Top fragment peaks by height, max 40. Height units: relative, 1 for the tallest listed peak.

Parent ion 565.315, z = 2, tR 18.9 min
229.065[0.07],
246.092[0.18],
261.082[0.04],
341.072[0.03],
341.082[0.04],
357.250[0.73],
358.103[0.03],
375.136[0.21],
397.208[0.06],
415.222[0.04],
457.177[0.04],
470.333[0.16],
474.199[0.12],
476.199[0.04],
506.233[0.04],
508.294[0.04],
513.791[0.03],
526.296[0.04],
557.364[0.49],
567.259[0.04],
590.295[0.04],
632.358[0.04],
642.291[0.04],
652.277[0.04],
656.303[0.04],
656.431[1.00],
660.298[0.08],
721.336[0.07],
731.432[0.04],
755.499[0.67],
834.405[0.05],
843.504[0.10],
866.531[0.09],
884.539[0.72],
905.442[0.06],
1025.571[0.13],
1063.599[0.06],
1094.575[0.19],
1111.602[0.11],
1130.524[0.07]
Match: NMEVVSIPLK
Estimated confidence: very high, 99%
Monoisotopic mass: 1128.6213 Da
Bond coverage: 7 of 9
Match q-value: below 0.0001
Protein: Pirin domain protein (Amuc_1827, B2UN34)
Organism: Akkermansia muciniphila
Measured neutral mass: 1128.615 Da
Fragment assignments:
229.065[0.07] <b2-NH3>,
246.092[0.18] <b2>,
261.082[0.04] <?>,
341.072[0.03] <?>,
341.082[0.04] <?>,
357.250[0.73] <y3>,
358.103[0.03] <b3-NH3>,
375.136[0.21] <b3>,
397.208[0.06] <?>,
415.222[0.04] <?>,
457.177[0.04] <b4-NH3>,
470.333[0.16] <y4>,
474.199[0.12] <b4>,
476.199[0.04] <?>,
506.233[0.04] <?>,
508.294[0.04] <y9(2+)>,
513.791[0.03] <?>,
526.296[0.04] <?>,
557.364[0.49] <y5>,
567.259[0.04] <?>,
590.295[0.04] <?>,
632.358[0.04] <?>,
642.291[0.04] <b6-H2O>,
652.277[0.04] <?>,
656.303[0.04] <?>,
656.431[1.00] <y6>,
660.298[0.08] <b6>,
721.336[0.07] <?>,
731.432[0.04] <?>,
755.499[0.67] <y7>,
834.405[0.05] <?>,
843.504[0.10] <?>,
866.531[0.09] <y8-H2O>,
884.539[0.72] <y8>,
905.442[0.06] <?>,
1025.571[0.13] <?>,
1063.599[0.06] <?>,
1094.575[0.19] <?>,
1111.602[0.11] <?>,
1130.524[0.07] <?>

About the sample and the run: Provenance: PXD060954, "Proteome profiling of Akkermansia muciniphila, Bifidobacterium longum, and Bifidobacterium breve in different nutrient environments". Species sampled: Akkermansia muciniphila ATCC BAA-835. Sample details: strain: ATCC BAA-835; treatment: monoculture; medium: BHI base medium; material: cell pellet; time: 24 h. Peptides were generated by digestion with trypsin. Run on timsTOF Pro.